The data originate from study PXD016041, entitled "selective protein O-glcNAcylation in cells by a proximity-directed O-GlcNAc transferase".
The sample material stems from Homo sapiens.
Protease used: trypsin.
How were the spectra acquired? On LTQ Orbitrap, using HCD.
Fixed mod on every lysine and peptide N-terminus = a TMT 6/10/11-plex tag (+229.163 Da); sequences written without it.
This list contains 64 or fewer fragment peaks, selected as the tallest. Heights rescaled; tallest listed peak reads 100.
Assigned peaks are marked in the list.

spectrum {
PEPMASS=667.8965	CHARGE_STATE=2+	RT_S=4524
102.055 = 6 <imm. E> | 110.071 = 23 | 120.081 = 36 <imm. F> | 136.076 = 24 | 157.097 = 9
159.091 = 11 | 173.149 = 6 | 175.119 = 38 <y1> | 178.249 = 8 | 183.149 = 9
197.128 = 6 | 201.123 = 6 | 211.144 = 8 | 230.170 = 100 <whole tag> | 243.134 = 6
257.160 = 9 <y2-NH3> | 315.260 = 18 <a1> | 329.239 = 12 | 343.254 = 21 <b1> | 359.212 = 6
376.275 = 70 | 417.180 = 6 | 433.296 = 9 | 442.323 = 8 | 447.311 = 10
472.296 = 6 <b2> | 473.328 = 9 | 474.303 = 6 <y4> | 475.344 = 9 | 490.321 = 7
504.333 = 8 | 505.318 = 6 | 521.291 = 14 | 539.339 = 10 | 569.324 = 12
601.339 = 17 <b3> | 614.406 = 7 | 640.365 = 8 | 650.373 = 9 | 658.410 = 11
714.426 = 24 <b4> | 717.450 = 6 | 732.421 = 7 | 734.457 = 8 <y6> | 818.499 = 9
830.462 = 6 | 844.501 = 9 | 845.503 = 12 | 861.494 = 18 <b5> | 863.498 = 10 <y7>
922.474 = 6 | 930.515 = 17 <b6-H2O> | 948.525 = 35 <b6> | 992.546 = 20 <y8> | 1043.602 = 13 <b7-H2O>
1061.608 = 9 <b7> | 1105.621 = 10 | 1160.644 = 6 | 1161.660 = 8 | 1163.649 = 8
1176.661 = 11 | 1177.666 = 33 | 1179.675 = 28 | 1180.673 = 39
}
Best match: IEELFSIVR (confidence 0.99)
Modifications: only the fixed ones
Theoretical neutral mass: 1333.7808 Da
Mass error: -1.8 ppm
Matched intensity: 43%
Backbone bonds with an ion: 8 of 8
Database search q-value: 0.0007
Source protein: Anaphase-promoting complex subunit 2 (ANAPC2, Q9UJX6)
Residues whose order the peaks leave open: none